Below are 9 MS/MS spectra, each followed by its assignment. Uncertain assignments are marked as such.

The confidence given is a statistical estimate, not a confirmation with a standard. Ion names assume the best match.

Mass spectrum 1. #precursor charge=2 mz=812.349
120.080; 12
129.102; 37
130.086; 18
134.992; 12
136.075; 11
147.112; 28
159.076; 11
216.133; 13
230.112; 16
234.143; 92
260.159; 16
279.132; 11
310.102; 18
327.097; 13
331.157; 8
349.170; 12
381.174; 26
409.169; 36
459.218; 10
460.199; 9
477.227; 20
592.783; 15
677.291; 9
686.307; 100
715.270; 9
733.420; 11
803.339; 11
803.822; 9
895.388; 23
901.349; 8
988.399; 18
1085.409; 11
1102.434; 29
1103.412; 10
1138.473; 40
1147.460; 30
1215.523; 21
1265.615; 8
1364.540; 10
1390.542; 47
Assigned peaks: none made
Sequence: no peptide assigned

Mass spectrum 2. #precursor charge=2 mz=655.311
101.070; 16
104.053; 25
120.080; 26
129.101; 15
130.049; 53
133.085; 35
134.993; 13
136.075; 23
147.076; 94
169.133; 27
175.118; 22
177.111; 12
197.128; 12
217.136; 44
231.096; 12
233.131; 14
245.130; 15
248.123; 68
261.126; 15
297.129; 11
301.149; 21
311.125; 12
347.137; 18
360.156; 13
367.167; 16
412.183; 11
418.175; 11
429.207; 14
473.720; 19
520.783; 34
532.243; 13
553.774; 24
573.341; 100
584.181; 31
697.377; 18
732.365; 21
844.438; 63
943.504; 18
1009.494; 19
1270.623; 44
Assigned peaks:
mz,ion
147.076,y1
248.123,y2
245.130,b2
360.156,b3
532.243,b5
130.049,y1-NH3
231.096,y2-NH3
301.149,y3-H2O
429.207,y4-H2O
217.136,a2
347.137,int(AM(+15.99)Q)
418.175,int(AM(+15.99)QA)
101.070,imm. Q
104.053,imm. M
Sequence: MLDTALAM(+15.99)QATQ
Probability: 75%

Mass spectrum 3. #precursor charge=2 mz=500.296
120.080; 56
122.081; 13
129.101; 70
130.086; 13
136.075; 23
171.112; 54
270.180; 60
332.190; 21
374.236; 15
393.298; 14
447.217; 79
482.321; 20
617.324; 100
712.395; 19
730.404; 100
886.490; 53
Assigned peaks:
mz,ion
730.404,y7
886.490,y9
171.112,b2
270.180,b3
129.101,y1-H2O
130.086,y1-NH3
712.395,y7-H2O
Sequence: IGVNATSLPK
Probability: 75%

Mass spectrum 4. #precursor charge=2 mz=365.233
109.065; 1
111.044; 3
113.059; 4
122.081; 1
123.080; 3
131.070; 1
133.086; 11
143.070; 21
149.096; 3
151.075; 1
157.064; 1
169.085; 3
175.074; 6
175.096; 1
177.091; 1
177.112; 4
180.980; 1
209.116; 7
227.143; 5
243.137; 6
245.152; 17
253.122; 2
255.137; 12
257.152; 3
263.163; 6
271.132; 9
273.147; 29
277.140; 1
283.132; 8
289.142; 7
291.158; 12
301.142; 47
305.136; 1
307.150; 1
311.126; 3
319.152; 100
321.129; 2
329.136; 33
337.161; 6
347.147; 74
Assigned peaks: none made
Sequence: no confident match

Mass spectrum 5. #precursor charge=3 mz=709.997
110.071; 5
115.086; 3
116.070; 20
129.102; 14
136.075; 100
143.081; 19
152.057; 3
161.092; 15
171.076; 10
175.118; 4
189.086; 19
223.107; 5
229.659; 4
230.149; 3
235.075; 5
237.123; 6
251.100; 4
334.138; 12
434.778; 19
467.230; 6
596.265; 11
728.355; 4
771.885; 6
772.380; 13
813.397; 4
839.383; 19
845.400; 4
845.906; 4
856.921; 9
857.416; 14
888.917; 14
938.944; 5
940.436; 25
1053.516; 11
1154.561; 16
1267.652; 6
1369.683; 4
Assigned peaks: none made
Sequence: no peptide assigned

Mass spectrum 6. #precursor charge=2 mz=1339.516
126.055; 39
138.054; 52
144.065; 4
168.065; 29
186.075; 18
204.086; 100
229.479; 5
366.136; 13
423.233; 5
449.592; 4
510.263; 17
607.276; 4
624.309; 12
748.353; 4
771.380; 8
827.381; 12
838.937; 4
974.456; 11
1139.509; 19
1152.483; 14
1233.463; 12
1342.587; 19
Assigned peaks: none made
Sequence: no confident match

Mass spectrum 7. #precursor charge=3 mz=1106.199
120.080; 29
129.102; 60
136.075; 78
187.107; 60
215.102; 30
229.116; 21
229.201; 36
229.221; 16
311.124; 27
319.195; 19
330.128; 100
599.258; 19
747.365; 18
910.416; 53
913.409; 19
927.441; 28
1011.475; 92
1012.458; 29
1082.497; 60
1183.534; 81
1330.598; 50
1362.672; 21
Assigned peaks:
mz,ion
319.195,y3
747.365,y7
910.416,y8
1011.475,y9
1082.497,y10
215.102,b2
330.128,b3
129.102,y1-H2O
187.107,a2
120.080,imm. F
136.075,imm. Y
Sequence: DVDYTGYELAAGYKLGQAAFTATYNNAETAK
Probability: 60%

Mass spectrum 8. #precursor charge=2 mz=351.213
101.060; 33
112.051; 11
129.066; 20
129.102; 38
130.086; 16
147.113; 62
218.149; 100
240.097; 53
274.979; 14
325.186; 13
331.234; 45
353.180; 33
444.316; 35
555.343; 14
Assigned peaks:
mz,ion
147.113,y1
218.149,y2
331.234,y3
444.316,y4
129.102,y1-H2O
130.086,y1-NH3
240.097,b3-H2O
353.180,b4-H2O
Sequence: AADILAK
Probability: 85%
Bond coverage: 4 of 6 | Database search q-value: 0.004 | Order not fixed by the main ion series: A1-D3

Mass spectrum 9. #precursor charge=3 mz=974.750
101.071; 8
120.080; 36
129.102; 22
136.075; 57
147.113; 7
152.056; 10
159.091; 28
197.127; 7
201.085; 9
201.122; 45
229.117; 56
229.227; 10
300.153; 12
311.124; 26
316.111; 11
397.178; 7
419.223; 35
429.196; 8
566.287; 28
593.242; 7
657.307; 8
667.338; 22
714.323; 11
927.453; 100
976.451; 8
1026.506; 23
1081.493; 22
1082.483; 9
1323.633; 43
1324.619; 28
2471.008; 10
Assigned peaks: none made
Sequence: no peptide assigned

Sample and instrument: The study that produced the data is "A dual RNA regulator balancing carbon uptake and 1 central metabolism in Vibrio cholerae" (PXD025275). organism=Vibrio cholerae O1 biovar El Tor str. N16961. Co-immunoprecipitation proteomics to identify proteins binding the small protein VcdP in Vibrio cholerae. Wild-type cells carrying an empty vector control or a SPA-tagged VcdP over-expression plasmid were pulled down with anti-FLAG antibody, in three replicates each. Recorded for this sample: material: cell lysate immunoprecipitate; genotype: wild type with empty vector control; treatment: anti-FLAG pull-down; medium: LB; time: mid-log phase. Digestion: trypsin. Fragmentation by HCD; spectra measured on Q Exactive Plus.